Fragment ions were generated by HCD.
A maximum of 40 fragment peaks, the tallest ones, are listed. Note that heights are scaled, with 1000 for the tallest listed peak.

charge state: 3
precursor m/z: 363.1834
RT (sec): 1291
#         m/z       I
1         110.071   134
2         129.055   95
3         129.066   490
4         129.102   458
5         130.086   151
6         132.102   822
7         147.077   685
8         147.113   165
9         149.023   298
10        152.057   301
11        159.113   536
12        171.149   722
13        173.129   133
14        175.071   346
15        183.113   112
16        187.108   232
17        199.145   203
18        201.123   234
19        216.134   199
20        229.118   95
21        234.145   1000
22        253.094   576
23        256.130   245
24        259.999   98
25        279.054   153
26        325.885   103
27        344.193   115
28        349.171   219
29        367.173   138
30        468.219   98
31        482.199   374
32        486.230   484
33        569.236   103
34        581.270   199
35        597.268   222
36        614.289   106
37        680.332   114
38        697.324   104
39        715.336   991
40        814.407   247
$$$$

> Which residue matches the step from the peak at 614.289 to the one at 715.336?
Peak-to-peak difference 101.047; matches threonine (T), residue mass 101.048.

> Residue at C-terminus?
Lysine [K].

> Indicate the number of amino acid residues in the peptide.
10 residues in total.

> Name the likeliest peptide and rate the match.
SSVVTQHDSK
Confidence: 99%
Other possibilities: -

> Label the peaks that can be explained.
y1 147.113
y2 234.145
y3 349.171
y4 486.230
y5 614.289
y6 715.336
y7 814.407
b2 175.071
y1-H2O 129.102
y1-NH3 130.086
y2-H2O 216.134
y4-H2O 468.219
y5-NH3 597.268
y6-H2O 697.324
b3-H2O 256.130
a2 147.077
int SV-CO 159.113
int VV-CO 171.149
int VT-CO 173.129
int VT-H2O 183.113
int SV 187.108
int VV 199.145
int VT 201.123
int HD 253.094
int TQH 367.173
int TQHD 482.199
imm. H 110.071

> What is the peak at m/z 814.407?
The ion at m/z 814.407 is y7, corresponding to the last 7 residues (VTQHDSK), charge 1+.

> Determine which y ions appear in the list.
y1, y2, y3, y4, y5, y6 and y7.